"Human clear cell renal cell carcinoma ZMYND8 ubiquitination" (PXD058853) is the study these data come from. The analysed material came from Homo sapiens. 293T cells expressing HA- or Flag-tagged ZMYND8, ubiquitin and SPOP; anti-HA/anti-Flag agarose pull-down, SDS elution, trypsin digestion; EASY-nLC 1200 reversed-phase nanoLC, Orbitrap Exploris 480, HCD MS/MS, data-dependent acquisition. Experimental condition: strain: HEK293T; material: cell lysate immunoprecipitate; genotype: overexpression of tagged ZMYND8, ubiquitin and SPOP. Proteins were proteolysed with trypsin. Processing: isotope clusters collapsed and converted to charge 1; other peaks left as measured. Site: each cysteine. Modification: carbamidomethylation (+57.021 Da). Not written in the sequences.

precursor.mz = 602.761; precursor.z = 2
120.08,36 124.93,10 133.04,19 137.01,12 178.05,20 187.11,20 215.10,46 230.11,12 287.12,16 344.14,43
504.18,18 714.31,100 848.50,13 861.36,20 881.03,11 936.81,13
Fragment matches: 287.12 (y2), 504.18 (y4), 714.31 (y6), 861.36 (y7), 215.10 (b2), 344.14 (b3), 187.11 (a2), 120.08 (Imm-F), 133.04 (Imm-C(cam))
Candidate peptides:
  VDEFPLCGHM (confidence 0.99)
Modified residues: only the fixed ones; Formula: C52H77N13O16S2; Bonds covered: 5 of 9; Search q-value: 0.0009; Protein: Large ribosomal subunit protein uL16 (RPL10, P27635); Residues: 43-52; Taxon: Homo sapiens